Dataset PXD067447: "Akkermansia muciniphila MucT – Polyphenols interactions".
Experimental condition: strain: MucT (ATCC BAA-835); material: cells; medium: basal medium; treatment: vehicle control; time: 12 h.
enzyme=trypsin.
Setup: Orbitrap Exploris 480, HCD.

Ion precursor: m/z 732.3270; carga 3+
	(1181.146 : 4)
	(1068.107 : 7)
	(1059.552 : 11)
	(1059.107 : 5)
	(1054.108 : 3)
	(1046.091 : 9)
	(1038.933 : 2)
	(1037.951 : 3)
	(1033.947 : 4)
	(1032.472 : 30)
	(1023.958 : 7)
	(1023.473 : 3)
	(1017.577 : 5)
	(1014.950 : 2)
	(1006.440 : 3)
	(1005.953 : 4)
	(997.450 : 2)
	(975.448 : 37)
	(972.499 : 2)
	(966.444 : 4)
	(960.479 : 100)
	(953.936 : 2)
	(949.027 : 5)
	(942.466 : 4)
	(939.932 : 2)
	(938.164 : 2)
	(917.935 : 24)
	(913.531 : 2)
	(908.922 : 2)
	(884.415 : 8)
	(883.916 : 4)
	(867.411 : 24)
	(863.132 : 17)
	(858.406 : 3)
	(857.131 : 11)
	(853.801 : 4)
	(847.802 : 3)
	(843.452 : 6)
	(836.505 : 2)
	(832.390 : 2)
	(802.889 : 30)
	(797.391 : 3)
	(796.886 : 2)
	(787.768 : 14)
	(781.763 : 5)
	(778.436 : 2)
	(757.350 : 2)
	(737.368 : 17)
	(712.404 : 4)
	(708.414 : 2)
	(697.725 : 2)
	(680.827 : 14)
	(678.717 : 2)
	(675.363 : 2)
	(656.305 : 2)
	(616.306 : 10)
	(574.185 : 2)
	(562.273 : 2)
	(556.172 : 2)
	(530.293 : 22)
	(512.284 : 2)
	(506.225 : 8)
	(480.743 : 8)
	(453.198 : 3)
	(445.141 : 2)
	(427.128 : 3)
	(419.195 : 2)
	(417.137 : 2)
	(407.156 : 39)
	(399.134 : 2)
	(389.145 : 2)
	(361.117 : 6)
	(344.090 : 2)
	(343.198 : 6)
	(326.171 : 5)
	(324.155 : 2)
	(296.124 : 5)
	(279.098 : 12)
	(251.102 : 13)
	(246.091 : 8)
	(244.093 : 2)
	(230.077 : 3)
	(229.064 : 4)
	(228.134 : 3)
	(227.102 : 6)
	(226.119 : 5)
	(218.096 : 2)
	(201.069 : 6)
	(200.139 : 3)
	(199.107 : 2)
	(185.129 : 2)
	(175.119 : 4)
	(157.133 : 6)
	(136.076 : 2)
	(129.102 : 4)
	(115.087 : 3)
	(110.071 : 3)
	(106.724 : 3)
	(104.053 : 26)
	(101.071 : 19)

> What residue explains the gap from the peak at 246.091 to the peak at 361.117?
Spacing 115.026 -> aspartate (D), residue mass 115.027.

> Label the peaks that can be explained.
y16^2 (975.448); y13^2 (802.889); y17^2 (1032.472); immonium M (104.053); y14^2 (867.411); y15^2 (917.935); immonium Q (101.071); y12^2 (737.368); y11^2 (680.827); y10^2 (616.306); b2 (246.091); y17-NH3^2 (1023.958); y7 (843.452); b3 (361.117); b2-NH3 (229.064); y16-H2O^2 (966.444); y1 (175.119); y14-H2O^2 (858.406); y17-H2O^2 (1023.473); b3-NH3 (344.090); b4-NH3 (445.141); y4 (562.273); y8 (972.499); y5 (675.363); y15-H2O^2 (908.922); b5-NH3 (574.185); a2 (218.096)

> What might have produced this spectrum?
MNDTEMIECREPALQMQR (prob. 99%)